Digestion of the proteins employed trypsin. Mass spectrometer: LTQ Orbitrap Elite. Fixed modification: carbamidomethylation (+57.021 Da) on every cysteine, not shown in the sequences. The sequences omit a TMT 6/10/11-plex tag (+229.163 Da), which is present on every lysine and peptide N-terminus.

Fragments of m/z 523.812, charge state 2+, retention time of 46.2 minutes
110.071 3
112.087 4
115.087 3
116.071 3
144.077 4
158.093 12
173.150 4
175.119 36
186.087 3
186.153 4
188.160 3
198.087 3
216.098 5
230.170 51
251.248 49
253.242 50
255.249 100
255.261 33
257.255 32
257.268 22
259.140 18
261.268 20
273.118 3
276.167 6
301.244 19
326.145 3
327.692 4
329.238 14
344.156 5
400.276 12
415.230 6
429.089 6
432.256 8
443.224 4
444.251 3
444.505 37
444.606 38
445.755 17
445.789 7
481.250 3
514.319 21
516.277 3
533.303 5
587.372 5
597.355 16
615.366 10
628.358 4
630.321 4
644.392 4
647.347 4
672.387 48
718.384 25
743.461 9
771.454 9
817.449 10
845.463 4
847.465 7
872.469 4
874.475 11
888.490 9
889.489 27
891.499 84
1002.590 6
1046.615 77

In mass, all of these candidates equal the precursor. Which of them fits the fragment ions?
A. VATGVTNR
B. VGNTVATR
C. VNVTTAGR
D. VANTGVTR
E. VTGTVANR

D; VANTGVTR.

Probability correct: 0.99
Peak assignments: 112.087 Imm-R-NH3, 158.093 y1-NH3, 175.119 y1, 230.170 whole tag, 259.140 y2-NH3, 273.118 internal NTG, 276.167 y2, 301.244 a1, 329.238 b1, 344.156 internal ANTG, 400.276 b2, 415.230 y4-NH3, 432.256 y4, 514.319 b3, 516.277 y5-NH3, 533.303 y5, 587.372 a4, 597.355 b4-H2O, 615.366 b4, 630.321 y6-NH3, 644.392 a5, 647.347 y6, 672.387 b5, 718.384 y7, 743.461 a6, 771.454 b6, 1046.615 precursor